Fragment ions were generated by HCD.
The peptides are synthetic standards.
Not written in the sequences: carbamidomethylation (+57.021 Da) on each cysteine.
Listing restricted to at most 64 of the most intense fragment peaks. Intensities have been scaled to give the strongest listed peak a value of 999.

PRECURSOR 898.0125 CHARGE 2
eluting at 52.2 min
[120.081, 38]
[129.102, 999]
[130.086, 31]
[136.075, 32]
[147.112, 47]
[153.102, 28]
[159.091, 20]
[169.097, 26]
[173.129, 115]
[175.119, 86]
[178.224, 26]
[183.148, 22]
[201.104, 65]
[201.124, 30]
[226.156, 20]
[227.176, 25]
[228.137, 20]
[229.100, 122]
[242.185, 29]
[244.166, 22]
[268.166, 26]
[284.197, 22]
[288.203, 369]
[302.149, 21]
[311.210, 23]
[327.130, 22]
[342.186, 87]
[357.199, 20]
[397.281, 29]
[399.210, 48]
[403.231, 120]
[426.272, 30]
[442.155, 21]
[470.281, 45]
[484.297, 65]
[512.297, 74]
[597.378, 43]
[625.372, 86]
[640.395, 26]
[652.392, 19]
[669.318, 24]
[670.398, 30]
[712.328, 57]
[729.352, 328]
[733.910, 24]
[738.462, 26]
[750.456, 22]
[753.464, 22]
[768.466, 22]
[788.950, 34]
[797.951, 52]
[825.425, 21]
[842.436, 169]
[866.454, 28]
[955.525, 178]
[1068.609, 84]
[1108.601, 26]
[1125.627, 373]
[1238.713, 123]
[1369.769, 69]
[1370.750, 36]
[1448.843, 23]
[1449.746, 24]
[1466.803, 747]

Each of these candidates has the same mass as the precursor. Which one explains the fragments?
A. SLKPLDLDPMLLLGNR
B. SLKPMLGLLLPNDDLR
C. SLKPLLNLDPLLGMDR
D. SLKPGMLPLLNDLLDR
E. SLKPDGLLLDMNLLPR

Option B. Matched b and y ions: 7 for A, 16 for B, 7 for C, 9 for D and 7 for E.

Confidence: 0.99
Marked peaks: 1466.803 (y13) | 1125.627 (y10) | 288.203 (y2) | 729.352 (y6) | 955.525 (y8) | 842.436 (y7) | 1238.713 (y11) | 229.100 (internal PM) | 403.231 (y3) | 173.129 (a2) | 342.186 (internal PML) | 175.119 (y1) | 625.372 (internal PMLGLL) | 1068.609 (y9) | 1369.769 (y12) | 201.104 (internal PM-CO) | 712.328 (y6-NH3) | 797.951 (y14^2+) | 399.210 (internal PMLG) | 470.281 (internal LKPM) | 788.950 (y14-H2O^2+) | 201.124 (b2) | 670.398 (b6) | 426.272 (b4) | 397.281 (internal LGLL) | 242.185 (internal LK) | 1108.601 (y10-NH3) | 227.176 (internal LL) | 733.910 (y13^2+) | 311.210 (b3-H2O) | 327.130 (internal PND) | 284.197 (internal LGL) | 442.155 (internal PNDD) | 357.199 (internal KPM) | 226.156 (internal KP) | 652.392 (b6-H2O)